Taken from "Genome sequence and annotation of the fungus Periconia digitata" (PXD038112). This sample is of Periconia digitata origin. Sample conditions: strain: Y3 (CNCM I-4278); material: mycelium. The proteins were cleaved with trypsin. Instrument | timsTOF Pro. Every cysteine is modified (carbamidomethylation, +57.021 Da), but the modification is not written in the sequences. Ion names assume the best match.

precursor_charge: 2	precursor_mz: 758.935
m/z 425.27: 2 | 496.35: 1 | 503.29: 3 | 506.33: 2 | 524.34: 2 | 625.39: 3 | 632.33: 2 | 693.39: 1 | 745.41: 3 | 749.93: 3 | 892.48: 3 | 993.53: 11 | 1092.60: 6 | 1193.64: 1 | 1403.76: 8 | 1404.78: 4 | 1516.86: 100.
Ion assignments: b4 (425.27); a5 (496.35); y5 (503.29); b5-18 (506.33); b5 (524.34); b6 (625.39); y6 (632.33); y13-18(2+) (693.39); y7 (745.41); precursor-18(2+) (749.93); y8 (892.48); y9 (993.53); y10 (1092.60); y11 (1193.64); precursor (1516.86)
Proposed sequence: LPLTVTFLESGIAR (confidence 99%)
Elemental formula: C70H117N17O20
Theoretical neutral mass: 1515.8661 Da
Intensity explained: 93%
Backbone bonds with an ion: 7 of 13
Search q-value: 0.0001
Species: Periconia digitata
Precursor neutral mass: 1515.855 Da
Residues whose order the peaks leave open: L1-L3, S10-R14